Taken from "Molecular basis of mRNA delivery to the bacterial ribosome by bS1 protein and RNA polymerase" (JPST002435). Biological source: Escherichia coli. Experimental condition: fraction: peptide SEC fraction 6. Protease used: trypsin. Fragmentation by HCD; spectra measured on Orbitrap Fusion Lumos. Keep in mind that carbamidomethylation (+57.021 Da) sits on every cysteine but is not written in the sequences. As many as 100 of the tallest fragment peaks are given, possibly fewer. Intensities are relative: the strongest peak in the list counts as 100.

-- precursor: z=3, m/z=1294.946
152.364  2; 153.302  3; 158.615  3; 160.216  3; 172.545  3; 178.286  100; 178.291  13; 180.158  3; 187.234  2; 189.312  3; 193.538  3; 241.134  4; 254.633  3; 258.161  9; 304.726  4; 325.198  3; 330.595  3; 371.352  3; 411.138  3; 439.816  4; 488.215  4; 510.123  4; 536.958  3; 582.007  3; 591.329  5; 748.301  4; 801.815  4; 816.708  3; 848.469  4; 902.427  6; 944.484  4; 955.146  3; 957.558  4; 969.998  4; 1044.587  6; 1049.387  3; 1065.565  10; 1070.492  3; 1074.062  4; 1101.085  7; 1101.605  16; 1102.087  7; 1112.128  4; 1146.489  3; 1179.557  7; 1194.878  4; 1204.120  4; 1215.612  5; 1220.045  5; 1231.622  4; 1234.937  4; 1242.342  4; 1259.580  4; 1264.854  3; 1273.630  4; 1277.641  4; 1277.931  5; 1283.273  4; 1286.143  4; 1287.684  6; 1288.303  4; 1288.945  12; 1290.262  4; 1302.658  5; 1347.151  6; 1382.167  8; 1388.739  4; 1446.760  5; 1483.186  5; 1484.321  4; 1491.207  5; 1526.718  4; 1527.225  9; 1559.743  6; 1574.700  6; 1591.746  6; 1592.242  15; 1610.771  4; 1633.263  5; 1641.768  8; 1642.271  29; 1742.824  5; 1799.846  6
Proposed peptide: WVDSITEAW(+31.99)AM(+15.99)DNDAPKPYQAGTWGPVASVAMITR
Confidence: tentative
Fragment ions: y5 = 591.33 | y8 = 848.47 | y10 = 1044.59 | y11 = 1101.61 | y12 = 1287.68 | y13 = 1388.74 | y20++ = 1065.57 | y21++ = 1101.09 | y23++ = 1215.61 | y26++ = 1382.17 | y27++ = 1491.21 | y28++ = 1526.72 | y30++ = 1641.77 | b4 = 488.22 | b8 = 902.43 | y18-NH3++ = 944.48 | y30-NH3++ = 1633.26 | a2 = 258.16 | prec-H2O+++ = 1288.95 | y28++ isotope = 1527.23 | y30++ isotope = 1642.27